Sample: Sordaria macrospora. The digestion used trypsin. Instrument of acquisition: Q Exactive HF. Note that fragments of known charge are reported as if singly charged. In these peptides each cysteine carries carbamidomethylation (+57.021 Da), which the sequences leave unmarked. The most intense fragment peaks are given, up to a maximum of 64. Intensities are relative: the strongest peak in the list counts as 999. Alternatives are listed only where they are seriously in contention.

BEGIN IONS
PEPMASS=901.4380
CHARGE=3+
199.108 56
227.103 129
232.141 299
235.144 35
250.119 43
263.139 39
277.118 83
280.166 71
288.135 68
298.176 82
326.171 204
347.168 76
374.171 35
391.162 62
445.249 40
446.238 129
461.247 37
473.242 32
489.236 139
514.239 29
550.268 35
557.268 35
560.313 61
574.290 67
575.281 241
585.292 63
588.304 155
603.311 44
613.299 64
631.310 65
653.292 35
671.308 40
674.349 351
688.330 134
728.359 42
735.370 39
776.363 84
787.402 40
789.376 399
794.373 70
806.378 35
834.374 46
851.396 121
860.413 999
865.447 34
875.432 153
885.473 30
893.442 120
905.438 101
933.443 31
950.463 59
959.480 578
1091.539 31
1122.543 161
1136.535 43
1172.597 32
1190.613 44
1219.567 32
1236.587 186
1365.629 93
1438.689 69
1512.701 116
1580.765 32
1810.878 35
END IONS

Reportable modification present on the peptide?
Nope.

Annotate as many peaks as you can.
* 232.141 = y2 +GR
* 347.168 = y3 +D
* 446.238 = y4 +V
* 575.281 = y5 +E
* 674.349 = y6 +V
* 789.376 = y7 +D
* 860.413 = y8 +A
* 959.480 = y9 +V
* 1122.543 = y10 +Y
* 1236.587 = y11 +N
* 1365.629 = y12 +E
* 1512.701 = y13 +F
* 905.438 = y16^2 +PTV
* 631.310 = b6
* 794.373 = b7 +Y
* 893.442 = b8 +V
* 1091.539 = b10 +PT
* 1190.613 = b11 +V
* 1580.765 = b14 +FEN
* 557.268 = y5-18
* 1219.567 = y11-17
* 288.135 = b3-18
* 613.299 = b6-18
* 776.363 = b7-18
* 875.432 = b8-18
* 1172.597 = b11-18
* 603.311 = a6
* 865.447 = a8
* 199.108 = PT internal
* 227.103 = PE internal
* 235.144 = VY-28 internal
* 263.139 = VY internal
* 277.118 = FE internal
* 280.166 = VPT-18 internal
* 298.176 = VPT internal
* 326.171 = PEV internal
* 374.171 = FPE internal
* 391.162 = FEN internal
* 473.242 = FPEV internal
* 489.236 = PEVY internal
* 574.290 = PTVFE internal
* 588.304 = PEVYV internal
* 688.330 = PTVFEN internal

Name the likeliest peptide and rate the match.
#1 GTFPEVYVPTVFENYVADVEVDGR 99%

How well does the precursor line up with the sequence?
The deviation from the calculated m/z of 901.4377 is +0.4 ppm.